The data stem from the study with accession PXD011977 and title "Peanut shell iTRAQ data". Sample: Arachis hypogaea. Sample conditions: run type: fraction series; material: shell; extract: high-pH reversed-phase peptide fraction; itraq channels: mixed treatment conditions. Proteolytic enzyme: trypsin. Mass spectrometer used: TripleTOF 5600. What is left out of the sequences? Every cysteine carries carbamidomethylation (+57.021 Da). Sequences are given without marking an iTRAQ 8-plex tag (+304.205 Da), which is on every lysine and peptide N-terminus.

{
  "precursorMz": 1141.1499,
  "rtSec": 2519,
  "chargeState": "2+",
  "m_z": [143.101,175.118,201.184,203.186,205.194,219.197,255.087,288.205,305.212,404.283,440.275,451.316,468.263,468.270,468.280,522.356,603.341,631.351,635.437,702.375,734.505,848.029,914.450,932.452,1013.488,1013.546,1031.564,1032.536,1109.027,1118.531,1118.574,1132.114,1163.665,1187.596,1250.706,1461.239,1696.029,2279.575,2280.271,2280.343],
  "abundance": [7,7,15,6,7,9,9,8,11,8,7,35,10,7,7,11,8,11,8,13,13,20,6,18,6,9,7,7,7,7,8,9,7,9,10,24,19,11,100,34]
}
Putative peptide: YYAETVSSLNDVLAK
Confidence: very high
Chemical formula: C89[13C]14H165N23[15N]2O32; Precursor mass error: +17.1 ppm; Matched intensity: 34%; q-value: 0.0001; Residues the ladder does not order: E4-T5, S8-D11
Annotation:
mz,ion
451.316,y1
932.452,b5
734.505,y4
702.375,b3
631.351,b2
305.212,whole tag
522.356,y2
1250.706,y9
1187.596,b8-H2O
1132.114,precursor-H2O 2+
603.341,a2
635.437,y3
1118.574,b7
440.275,a1
468.280,b1
914.450,b5-H2O